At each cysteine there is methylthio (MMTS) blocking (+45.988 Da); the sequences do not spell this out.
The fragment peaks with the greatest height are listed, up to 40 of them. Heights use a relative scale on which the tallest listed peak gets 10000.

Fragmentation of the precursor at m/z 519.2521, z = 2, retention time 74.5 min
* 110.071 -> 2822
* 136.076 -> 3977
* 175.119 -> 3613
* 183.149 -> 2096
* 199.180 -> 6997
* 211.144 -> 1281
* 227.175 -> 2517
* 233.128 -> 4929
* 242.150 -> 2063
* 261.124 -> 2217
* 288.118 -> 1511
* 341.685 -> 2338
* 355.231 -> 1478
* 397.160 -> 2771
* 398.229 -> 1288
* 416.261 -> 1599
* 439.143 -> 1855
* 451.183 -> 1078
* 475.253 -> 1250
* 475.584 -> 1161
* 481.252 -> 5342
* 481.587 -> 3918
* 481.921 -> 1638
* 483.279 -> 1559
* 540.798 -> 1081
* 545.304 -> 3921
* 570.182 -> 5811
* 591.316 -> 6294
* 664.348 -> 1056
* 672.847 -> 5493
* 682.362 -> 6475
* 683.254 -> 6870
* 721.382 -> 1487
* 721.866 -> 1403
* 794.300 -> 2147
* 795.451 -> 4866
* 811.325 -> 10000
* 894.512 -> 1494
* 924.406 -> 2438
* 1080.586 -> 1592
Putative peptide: ILQIMCDR
Probability: 0.99
Formula: C42H76N12O12S3
Theoretical neutral mass: 1036.4868 Da
Intensity explained: 32%
Bond coverage: 6 of 7
Source protein: Acyl-CoA dehydrogenase family member 11 (Acad11, B3DMA2)
Protein's organism: Rattus norvegicus
Identified fragments:
* 110.071 -> 2822 n/a
* 136.076 -> 3977 n/a
* 175.119 -> 3613 y1
* 183.149 -> 2096 n/a
* 199.180 -> 6997 a2
* 211.144 -> 1281 n/a
* 227.175 -> 2517 b2
* 233.128 -> 4929 n/a
* 242.150 -> 2063 n/a
* 261.124 -> 2217 n/a
* 288.118 -> 1511 n/a
* 341.685 -> 2338 n/a
* 355.231 -> 1478 b3
* 397.160 -> 2771 y6-H2O++
* 398.229 -> 1288 n/a
* 416.261 -> 1599 n/a
* 439.143 -> 1855 y3
* 451.183 -> 1078 n/a
* 475.253 -> 1250 n/a
* 475.584 -> 1161 n/a
* 481.252 -> 5342 n/a
* 481.587 -> 3918 n/a
* 481.921 -> 1638 n/a
* 483.279 -> 1559 n/a
* 540.798 -> 1081 n/a
* 545.304 -> 3921 n/a
* 570.182 -> 5811 y4
* 591.316 -> 6294 n/a
* 664.348 -> 1056 n/a
* 672.847 -> 5493 n/a
* 682.362 -> 6475 n/a
* 683.254 -> 6870 n/a
* 721.382 -> 1487 n/a
* 721.866 -> 1403 n/a
* 794.300 -> 2147 y6-NH3
* 795.451 -> 4866 n/a
* 811.325 -> 10000 y6
* 894.512 -> 1494 n/a
* 924.406 -> 2438 y7
* 1080.586 -> 1592 n/a
Probably mixed in: LPYTDAVLHEIQR, charge 3, m/z 518.95; its peaks: b2 211.144, y3 416.261, b4 475.253, y4 545.304, y5 682.362, y6 795.451, y7 894.512

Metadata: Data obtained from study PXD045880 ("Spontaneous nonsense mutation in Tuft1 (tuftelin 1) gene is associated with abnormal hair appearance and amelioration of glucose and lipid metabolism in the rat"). organism=Rattus norvegicus. The sample: strain: BXH6 recombinant inbred; material: liver; genotype: wild type. Digest: trypsin. Spectra from Orbitrap Exploris 480, fragmentation method HCD.